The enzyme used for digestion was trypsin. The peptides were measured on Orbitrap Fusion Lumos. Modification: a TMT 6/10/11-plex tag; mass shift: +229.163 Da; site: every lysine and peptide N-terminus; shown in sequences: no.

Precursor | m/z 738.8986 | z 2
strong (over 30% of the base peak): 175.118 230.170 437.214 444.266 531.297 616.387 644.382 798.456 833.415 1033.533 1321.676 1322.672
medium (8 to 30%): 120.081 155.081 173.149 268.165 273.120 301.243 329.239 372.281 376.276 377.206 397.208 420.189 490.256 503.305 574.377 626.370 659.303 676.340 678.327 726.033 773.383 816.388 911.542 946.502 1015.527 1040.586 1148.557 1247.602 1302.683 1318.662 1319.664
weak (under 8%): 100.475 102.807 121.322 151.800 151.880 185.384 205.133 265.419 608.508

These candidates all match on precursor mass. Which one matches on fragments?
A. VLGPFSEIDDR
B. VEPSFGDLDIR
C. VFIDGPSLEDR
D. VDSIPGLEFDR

The answer is VDSIPGLEFDR, option D. b and y ions that find a matching peak: 4 for A, 4 for B, 5 for C and 14 for D.

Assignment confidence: high, 99%
Interpreted peaks: 120.08 (F immonium) | 155.08 (int(PG)) | 175.12 (y_1) | 230.17 (cleaved tag) | 268.17 (int(IPG)) | 273.12 (y_2-NH3) | 301.24 (a_1) | 329.24 (b_1) | 397.21 (int(PGLE)) | 420.19 (y_3-NH3) | 437.21 (y_3) | 444.27 (b_2) | 503.31 (a_3) | 531.30 (b_3) | 616.39 (a_4) | 626.37 (b_4-H2O) | 644.38 (b_4) | 659.30 (int(PGLEFD)) | 798.46 (b_6) | 816.39 (y_7-NH3) | 833.42 (y_7) | 911.54 (b_7) | 946.50 (y_8) | 1015.53 (y_9-H2O) | 1033.53 (y_9) | 1040.59 (b_8) | 1148.56 (y_10) | 1302.68 (b_10)